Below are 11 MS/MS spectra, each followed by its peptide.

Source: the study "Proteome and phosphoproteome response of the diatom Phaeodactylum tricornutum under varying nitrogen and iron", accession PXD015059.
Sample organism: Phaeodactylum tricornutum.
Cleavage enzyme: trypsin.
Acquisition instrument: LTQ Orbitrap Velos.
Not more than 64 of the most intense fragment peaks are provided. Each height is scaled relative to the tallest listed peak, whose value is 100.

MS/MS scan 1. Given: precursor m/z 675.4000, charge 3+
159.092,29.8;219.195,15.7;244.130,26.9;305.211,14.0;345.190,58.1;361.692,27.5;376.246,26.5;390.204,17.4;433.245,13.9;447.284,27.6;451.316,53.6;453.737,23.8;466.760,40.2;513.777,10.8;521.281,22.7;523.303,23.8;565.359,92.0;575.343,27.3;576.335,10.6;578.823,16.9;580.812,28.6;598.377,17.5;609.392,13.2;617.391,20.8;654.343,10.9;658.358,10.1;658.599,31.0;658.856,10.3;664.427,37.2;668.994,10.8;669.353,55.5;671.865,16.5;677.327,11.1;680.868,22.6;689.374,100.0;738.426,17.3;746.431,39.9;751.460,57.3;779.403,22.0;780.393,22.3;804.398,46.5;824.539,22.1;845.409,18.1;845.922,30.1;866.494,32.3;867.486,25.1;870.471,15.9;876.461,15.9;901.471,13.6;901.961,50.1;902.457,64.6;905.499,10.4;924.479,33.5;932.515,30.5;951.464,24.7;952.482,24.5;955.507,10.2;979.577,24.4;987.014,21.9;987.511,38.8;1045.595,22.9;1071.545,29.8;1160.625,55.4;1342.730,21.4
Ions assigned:
451.316: y1
565.359: y2
664.427: y3
751.460: y4
979.577: y6
376.246: b1
617.391: b3
746.431: b4
932.515: b5
1045.595: b6
1160.625: b7
1342.730: b9-18
159.092: imm(W)
305.211: intact tag
Best candidate: [iTRAQ8plex]-ALQEWLDLSVNK[iTRAQ8plex]
Match confidence: high
Precursor mass error: +10.8 ppm | Bond coverage: 10 of 11 | Order not fixed by the main ion series: L2-Q3

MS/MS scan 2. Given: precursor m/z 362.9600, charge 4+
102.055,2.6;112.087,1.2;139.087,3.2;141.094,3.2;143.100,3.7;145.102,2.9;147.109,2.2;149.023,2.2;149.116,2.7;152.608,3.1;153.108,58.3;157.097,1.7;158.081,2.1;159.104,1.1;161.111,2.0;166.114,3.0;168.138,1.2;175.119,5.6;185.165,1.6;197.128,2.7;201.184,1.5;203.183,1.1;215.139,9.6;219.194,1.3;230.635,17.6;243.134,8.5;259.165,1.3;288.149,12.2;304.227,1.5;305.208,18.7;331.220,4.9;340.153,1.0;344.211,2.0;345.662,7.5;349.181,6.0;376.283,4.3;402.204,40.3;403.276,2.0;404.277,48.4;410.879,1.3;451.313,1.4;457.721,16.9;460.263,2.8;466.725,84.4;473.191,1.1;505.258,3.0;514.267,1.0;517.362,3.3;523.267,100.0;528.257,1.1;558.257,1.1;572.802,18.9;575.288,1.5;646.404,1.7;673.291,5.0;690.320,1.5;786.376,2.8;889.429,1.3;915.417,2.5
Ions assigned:
175.119: y1
331.220: y2
166.114: y2^2
460.263: y3
230.635: y3^2
575.288: y4
288.149: y4^2
690.320: y5
345.662: y5^2
402.204: y6^2
466.725: y7^2
523.267: y8^2
349.181: y8^3
404.277: b1
517.362: b2
646.404: b3
673.291: y5-17
786.376: y6-17
915.417: y7-17
457.721: y7-18^2
514.267: y8-18^2
376.283: a1
215.139: int. IE-28
243.134: int. IE
473.191: int. EIDD
102.055: imm(E)
112.087: imm(R-17)
Best candidate: [iTRAQ8plex]-VIEIDDERR
Match confidence: high
Precursor mass error: +11.8 ppm | Bond coverage: 8 of 8 | Order not fixed by the main ion series: none

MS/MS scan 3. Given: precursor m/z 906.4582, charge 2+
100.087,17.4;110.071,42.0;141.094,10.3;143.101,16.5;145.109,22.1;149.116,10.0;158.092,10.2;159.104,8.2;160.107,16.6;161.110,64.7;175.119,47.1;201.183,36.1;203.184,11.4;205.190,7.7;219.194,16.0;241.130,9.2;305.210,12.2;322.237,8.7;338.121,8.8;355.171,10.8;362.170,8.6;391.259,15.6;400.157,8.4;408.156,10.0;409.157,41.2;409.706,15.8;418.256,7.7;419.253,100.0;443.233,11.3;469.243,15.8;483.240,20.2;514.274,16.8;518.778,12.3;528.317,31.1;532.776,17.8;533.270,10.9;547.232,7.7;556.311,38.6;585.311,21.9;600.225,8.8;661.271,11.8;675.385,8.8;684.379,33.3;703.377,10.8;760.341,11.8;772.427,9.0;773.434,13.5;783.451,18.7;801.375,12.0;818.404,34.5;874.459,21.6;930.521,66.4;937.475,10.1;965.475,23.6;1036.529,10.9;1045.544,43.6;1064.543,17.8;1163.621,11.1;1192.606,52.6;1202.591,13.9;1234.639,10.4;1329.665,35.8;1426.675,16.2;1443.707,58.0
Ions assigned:
175.119: y1
419.253: b1
556.311: b2
703.377: b3
818.404: b4
965.475: b5
1064.543: b6
532.776: b6^2
1163.621: b7
1234.639: b8
158.092: y1-17
443.233: y4-64
514.274: y5-64
585.311: y6-64
684.379: y7-64
1045.544: y10-64
1192.606: y11-64
1329.665: y12-64
801.375: b4-17
391.259: a1
528.317: a2
675.385: a3
937.475: a5
874.459: p-64^2
362.170: int. DFV
400.157: int. HFD
110.071: imm(H)
305.210: intact tag
Best candidate: [iTRAQ8plex]-NHFDFVVAAANM[Oxidation]R
Match confidence: very high
Precursor mass error: -4.0 ppm | Bond coverage: 9 of 12 | Order not fixed by the main ion series: A9-M12

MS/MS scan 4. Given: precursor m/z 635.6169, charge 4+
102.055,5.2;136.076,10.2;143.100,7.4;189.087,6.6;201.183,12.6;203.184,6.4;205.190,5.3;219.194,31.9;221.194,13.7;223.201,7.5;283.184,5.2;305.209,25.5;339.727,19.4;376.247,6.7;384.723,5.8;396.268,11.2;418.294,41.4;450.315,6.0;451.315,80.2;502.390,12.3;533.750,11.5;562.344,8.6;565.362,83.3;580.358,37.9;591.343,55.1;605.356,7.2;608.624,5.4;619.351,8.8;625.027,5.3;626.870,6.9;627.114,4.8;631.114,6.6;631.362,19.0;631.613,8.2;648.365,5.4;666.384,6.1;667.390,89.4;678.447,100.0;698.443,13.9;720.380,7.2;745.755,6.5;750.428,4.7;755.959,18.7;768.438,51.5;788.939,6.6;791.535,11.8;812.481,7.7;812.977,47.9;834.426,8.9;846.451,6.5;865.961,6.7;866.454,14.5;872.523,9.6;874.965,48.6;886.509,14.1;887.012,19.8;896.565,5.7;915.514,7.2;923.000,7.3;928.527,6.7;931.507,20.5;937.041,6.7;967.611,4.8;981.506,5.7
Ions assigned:
451.315: y1
580.358: y2
667.390: y3
768.438: y4
384.723: y4^2
915.514: y5
788.939: y8^2
846.451: y9^2
874.965: y10^2
931.507: y11^2
418.294: b1
565.362: b2
678.447: b3
791.535: b4
698.443: b7^2
755.959: b8^2
812.977: b9^2
886.509: b10^2
937.041: b11^2
562.344: y2-18
750.428: y4-18
865.961: y10-18^2
866.454: y10-17^2
923.000: y11-17^2
928.527: b11-17^2
631.114: p-18^4
631.362: p-17^4
189.087: int. TS
605.356: int. GDK[iTRAQ8plex]
720.380: int. GDK[iTRAQ8plex]D
102.055: imm(E)
305.209: intact tag
631.613: p-17^4 M+1
887.012: b10^2 M+1
Best candidate: [iTRAQ8plex]-LFLLGDK[iTRAQ8plex]DNFTSEK[iTRAQ8plex]
Match confidence: very high
Precursor mass error: -3.0 ppm | Bond coverage: 13 of 13 | Order not fixed by the main ion series: none

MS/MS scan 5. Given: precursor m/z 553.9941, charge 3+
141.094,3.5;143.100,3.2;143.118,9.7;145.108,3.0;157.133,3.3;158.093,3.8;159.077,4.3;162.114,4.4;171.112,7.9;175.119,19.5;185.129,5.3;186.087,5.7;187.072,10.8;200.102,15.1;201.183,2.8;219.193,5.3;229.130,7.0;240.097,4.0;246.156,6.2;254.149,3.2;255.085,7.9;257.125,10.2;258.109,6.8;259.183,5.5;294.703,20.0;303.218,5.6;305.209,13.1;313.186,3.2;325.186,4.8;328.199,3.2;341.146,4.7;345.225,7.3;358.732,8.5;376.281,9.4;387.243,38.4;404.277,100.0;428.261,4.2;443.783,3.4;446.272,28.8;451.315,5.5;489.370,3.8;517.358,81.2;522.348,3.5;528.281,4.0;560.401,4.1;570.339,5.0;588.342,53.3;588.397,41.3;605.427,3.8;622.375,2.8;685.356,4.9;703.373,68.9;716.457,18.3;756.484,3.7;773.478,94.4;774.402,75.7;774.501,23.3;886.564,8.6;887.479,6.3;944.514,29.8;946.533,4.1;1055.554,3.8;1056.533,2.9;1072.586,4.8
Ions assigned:
175.119: y1
246.156: y2
345.225: y3
446.272: y4
588.342: y6
703.373: y7
774.402: y8
887.479: y9
944.514: y10
1072.586: y11
404.277: b1
517.358: b2
588.397: b3
716.457: b4
773.478: b5
886.564: b6
158.093: y1-17
229.130: y2-17
328.199: y3-17
428.261: y4-18
570.339: y6-18
685.356: y7-18
1055.554: y11-17
528.281: y11-17^2
376.281: a1
489.370: a2
560.401: a3
143.118: int. GL-28
157.133: int. IA-28
159.077: int. AD-28
171.112: int. GL
185.129: int. IA
186.087: int. QG
187.072: int. AD
200.102: int. AQ
257.125: int. AQG
258.109: int. ADA
313.186: int. IAQ
305.209: intact tag
Best candidate: [iTRAQ8plex]-VIAQGLADAATVAR
Match confidence: very high
Precursor mass error: -1.1 ppm | Bond coverage: 12 of 13 | Order not fixed by the main ion series: none

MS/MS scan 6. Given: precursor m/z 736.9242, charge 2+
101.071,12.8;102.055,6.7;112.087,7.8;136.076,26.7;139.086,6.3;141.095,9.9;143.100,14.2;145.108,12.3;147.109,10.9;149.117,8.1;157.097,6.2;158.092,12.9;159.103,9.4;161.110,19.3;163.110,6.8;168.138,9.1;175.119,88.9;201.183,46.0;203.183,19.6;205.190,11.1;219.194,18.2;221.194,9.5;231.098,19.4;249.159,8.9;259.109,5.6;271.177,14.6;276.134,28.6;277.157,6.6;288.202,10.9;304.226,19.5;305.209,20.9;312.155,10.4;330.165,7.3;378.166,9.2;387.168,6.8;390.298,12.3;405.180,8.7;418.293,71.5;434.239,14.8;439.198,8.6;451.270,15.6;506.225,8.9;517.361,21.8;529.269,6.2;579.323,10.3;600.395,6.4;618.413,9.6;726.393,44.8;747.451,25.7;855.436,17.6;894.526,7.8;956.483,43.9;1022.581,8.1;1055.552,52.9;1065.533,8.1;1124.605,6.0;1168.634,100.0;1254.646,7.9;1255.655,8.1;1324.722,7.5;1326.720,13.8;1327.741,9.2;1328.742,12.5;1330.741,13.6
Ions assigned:
175.119: y1
288.202: y2
451.270: y3
579.323: y4
726.393: y5
855.436: y6
956.483: y7
1055.552: y8
418.293: b1
517.361: b2
618.413: b3
747.451: b4
894.526: b5
1022.581: b6
158.092: y1-17
271.177: y2-17
434.239: y3-17
600.395: b3-18
390.298: a1
231.098: int. TE
249.159: int. YL-28
276.134: int. FQ
277.157: int. YL
312.155: int. VTE-18
330.165: int. VTE
378.166: int. TEF
387.168: int. EFQ-18
405.180: int. EFQ
439.198: int. FQY
506.225: int. TEFQ
101.071: imm(Q)
102.055: imm(E)
112.087: imm(R-17)
136.076: imm(Y)
Best candidate: [iTRAQ8plex]-LVTEFQYLR
Match confidence: very high
Precursor mass error: -0.2 ppm | Bond coverage: 8 of 8 | Order not fixed by the main ion series: none

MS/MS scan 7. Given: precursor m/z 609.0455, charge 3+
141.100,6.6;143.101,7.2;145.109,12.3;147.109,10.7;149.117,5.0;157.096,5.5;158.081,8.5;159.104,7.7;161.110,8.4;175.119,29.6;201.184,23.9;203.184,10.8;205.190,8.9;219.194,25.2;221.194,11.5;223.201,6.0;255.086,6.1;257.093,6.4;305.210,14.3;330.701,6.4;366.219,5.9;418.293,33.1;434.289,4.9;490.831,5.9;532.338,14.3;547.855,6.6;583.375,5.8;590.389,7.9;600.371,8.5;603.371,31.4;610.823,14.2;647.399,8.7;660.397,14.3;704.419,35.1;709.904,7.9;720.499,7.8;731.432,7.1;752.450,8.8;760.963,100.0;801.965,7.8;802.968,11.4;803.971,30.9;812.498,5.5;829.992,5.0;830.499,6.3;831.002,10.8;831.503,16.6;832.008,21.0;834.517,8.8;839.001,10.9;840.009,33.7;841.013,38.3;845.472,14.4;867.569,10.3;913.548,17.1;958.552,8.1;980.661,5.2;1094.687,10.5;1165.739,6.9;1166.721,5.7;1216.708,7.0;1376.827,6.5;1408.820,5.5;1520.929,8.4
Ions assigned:
175.119: y1
720.499: y3
867.569: y4
434.289: y4^2
980.661: y5
490.831: y5^2
1094.687: y6
547.855: y6^2
1165.739: y7
583.375: y7^2
647.399: y8^2
704.419: y9^2
418.293: b1
532.338: b2
660.397: b3
731.432: b4
845.472: b5
958.552: b6
590.389: y2-17
603.371: p-17^3
305.210: intact tag
Best candidate: [iTRAQ8plex]-LNQANLFIK[iTRAQ8plex]R
Match confidence: very high
Precursor mass error: -2.6 ppm | Bond coverage: 8 of 9 | Order not fixed by the main ion series: I8-K9

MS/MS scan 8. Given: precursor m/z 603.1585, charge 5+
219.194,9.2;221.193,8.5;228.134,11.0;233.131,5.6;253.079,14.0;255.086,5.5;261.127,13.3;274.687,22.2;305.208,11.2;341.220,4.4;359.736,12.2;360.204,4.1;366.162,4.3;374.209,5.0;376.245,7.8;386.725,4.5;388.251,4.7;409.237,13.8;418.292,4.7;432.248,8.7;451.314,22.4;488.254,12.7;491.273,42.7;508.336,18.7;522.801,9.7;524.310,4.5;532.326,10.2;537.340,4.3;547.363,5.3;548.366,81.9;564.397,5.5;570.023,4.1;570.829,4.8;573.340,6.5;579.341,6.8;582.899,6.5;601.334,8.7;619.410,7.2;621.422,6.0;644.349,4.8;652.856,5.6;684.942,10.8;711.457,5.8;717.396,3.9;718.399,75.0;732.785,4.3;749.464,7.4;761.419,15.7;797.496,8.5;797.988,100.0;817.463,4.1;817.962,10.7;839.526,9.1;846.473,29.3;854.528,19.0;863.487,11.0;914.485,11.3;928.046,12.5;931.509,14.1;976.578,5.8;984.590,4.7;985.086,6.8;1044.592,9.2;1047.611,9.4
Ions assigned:
451.314: y1
548.366: y2
274.687: y2^2
619.410: y3
582.899: y5^2
684.942: y7^2
749.464: y8^2
797.988: y9^2
532.326: y9^3
854.528: y10^2
570.023: y10^3
928.046: y11^2
984.590: y12^2
376.245: b1
491.273: b2
718.399: b4
817.463: b5
931.509: b7
1044.592: b8
914.485: b7-17
228.134: int. LN
233.131: int. LM[Oxidation]-28
261.127: int. LM[Oxidation]
374.209: int. ILM[Oxidation]
863.487: int. PEGFK[iTRAQ8plex]
305.208: intact tag
985.086: y12^2 M+1
Best candidate: [iTRAQ8plex]-ADLNVGGILM[Oxidation]LPEGFK[iTRAQ8plex]LAPK[iTRAQ8plex]
Match confidence: very high
Precursor mass error: -3.2 ppm | Bond coverage: 15 of 19 | Order not fixed by the main ion series: L3-N4, G14-F15, K16-L17

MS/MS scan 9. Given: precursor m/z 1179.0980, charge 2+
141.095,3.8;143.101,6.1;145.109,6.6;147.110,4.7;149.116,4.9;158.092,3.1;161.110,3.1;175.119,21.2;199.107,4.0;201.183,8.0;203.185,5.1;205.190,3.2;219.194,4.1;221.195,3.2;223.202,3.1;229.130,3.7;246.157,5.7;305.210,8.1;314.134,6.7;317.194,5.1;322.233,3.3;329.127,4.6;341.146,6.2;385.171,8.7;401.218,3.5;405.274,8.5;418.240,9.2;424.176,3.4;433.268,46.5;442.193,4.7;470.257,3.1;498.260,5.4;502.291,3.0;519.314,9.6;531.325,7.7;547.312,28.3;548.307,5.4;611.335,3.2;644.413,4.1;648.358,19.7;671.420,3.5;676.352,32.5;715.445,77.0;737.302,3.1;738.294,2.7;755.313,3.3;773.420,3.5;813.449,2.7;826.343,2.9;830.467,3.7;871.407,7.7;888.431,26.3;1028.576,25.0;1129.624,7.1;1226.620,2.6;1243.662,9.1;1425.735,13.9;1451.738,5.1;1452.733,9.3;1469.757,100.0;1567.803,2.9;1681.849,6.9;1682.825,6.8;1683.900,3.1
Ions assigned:
175.119: y1
246.157: y2
317.194: y3
418.240: y4
531.325: y5
644.413: y6
715.445: y7
830.467: y8
1028.576: y10
1129.624: y11
1243.662: y12
1469.757: y14
1681.849: y16
433.268: b1
547.312: b2
676.352: b3
773.420: b4
888.431: b5
158.092: y1-17
229.130: y2-17
401.218: y4-17
813.449: y8-17
1226.620: y12-17
1451.738: y14-18
1452.733: y14-17
871.407: b5-17
405.274: a1
519.314: a2
648.358: a3
199.107: int. TP
314.134: int. PTD
341.146: int. NEP
385.171: int. PTDA
442.193: int. PENT
611.335: int. PTDAII
305.210: intact tag
Best candidate: [iTRAQ8plex]-QNEPDPENTPTDAIITAAR
Match confidence: very high
Precursor mass error: +0.0 ppm | Bond coverage: 16 of 18 | Order not fixed by the main ion series: P6-E7, P10-T11

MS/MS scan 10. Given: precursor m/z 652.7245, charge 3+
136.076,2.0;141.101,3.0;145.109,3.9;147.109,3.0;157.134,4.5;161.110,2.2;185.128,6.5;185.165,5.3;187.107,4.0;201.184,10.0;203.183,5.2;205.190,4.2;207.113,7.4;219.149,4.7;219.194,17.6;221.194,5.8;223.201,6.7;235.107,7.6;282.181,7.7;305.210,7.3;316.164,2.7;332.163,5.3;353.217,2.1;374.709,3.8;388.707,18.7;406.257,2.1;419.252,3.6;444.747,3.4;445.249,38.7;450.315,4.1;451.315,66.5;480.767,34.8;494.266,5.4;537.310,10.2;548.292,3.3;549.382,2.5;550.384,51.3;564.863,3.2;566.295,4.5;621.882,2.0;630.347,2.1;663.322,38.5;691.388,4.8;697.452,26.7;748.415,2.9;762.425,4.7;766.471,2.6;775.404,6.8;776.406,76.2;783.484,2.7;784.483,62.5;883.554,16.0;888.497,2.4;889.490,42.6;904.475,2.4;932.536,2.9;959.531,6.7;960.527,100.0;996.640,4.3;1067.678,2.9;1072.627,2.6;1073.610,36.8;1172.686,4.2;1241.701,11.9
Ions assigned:
451.315: y1
550.384: y2
697.452: y3
784.483: y4
883.554: y5
996.640: y6
1067.678: y7
419.252: b1
548.292: b2
663.322: b3
776.406: b4
889.490: b5
960.527: b6
1073.610: b7
1172.686: b8
766.471: y4-18
1241.701: b9-18
748.415: a4
932.536: a6
157.134: int. LA-28
185.128: int. LA
187.107: int. VS
207.113: int. SF-28
235.107: int. SF
305.210: intact tag
Best candidate: [iTRAQ8plex]-NEDILALVSFVK[iTRAQ8plex]
Match confidence: very high
Precursor mass error: -1.8 ppm | Bond coverage: 11 of 11 | Order not fixed by the main ion series: none

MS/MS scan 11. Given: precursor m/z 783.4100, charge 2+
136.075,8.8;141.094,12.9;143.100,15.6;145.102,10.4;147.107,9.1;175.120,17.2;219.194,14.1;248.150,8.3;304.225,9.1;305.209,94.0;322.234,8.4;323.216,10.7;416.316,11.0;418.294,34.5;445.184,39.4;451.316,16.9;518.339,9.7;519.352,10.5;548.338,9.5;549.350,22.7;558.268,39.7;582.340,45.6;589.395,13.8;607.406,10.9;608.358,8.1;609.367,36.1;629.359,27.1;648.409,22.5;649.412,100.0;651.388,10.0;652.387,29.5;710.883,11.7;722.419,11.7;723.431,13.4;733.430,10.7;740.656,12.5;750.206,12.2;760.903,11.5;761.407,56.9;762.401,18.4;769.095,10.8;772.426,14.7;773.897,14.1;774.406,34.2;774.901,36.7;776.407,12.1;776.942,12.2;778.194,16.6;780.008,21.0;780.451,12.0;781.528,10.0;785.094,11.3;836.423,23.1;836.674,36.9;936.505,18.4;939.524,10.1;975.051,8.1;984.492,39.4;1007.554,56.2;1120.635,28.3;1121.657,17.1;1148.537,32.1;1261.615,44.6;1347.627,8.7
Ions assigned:
175.120: y1
582.340: y4
1148.537: y9
418.294: b1
984.492: b6
1261.615: b8-17
774.406: p-18^2
774.901: p-17^2
136.075: imm(Y)
Best candidate: [iTRAQ8plex]-LSNSYDFFIR
Match confidence: high
Precursor mass error: -8.8 ppm | Bond coverage: 3 of 9 | Order not fixed by the main ion series: S2-D6, F7-I9